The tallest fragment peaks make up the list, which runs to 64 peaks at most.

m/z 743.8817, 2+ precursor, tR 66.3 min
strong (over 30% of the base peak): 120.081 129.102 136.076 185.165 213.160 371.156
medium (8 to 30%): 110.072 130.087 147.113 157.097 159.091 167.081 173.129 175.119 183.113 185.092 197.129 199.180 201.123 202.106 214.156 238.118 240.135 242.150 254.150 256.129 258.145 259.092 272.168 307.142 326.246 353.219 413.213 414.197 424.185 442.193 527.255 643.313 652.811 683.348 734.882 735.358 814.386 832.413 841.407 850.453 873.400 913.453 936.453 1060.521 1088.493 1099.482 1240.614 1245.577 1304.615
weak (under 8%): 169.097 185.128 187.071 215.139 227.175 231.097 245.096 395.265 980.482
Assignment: QIIEDNPLGSLC[Carbamidomethyl]K
Conf.: very likely, 90%
Other contenders: none
PTMs: carbamidomethylation on C12
Formula: C63H107N17O22S
Theoretical neutral mass: 1485.7497 Da
Precursor mass error: -0.6 ppm
Intensity explained: 11%
Cleavages seen: 3 of 12
Protein match: 1-phosphatidylinositol 4,5-bisphosphate phosphodiesterase gamma-2 (Plcg2, Q8CIH5)
Species: Mus musculus
Measured neutral mass: 1485.749 Da
Order not fixed by the main ion series: Q1-I2, I3-L11
Assigned peaks: {"147.113": "y(1)", "307.142": "y(2)", "242.150": "b(2)", "129.102": "y(1)-18", "130.087": "y(1)-17", "214.156": "a(2)", "734.882": "precursor-18(2+)", "735.358": "precursor-17(2+)"}

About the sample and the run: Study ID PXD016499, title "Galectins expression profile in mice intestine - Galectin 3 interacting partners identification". Source species: Mus musculus. Sample details: strain: C57BL/6; material: jejunum enterocytes. Cleaved with trypsin. MS2 fragmentation method: HCD.